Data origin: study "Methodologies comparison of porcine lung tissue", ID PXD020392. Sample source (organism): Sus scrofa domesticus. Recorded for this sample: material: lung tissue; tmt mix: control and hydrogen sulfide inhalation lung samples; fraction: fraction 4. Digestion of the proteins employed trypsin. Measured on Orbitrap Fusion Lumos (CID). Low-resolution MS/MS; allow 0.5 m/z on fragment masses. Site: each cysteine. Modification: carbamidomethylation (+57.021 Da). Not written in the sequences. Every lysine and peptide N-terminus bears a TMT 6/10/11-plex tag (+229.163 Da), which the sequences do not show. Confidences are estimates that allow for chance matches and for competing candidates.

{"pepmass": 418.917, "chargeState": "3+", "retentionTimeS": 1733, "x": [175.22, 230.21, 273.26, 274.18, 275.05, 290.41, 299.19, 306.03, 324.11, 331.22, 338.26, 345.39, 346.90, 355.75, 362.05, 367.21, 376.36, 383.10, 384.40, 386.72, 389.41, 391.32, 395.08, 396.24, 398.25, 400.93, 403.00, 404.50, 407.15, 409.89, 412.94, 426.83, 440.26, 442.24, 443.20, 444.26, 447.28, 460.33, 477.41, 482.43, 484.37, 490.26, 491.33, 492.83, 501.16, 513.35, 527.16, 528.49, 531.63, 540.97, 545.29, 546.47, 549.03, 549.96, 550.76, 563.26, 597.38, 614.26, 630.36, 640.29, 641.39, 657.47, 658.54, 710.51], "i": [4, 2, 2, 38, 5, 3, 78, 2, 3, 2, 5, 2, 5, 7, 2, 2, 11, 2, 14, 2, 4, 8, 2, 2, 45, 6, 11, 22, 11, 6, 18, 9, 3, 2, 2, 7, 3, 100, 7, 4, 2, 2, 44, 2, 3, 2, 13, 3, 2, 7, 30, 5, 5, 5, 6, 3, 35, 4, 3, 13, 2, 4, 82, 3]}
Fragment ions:
175.22  y1
274.18  y2
403.00  y3
460.33  y4
597.38  y5
299.19  y5^2
710.51  y6
331.22  b1
444.26  b2
545.29  b3
658.54  b4
398.25  b5^2
426.83  b6^2
491.33  b7^2
412.94  parent-H2O^3
546.47  b3+i
Rank 1: TITLHGEVR
Est. probability: 99%
Other possibilities: none close
Modifications: only the fixed ones; Molecular formula: C52[13C]4H96N15[15N]O16; Backbone bonds with an ion: 8 of 8; Neutral mass: 1253.729 Da; Residues whose order the peaks leave open: none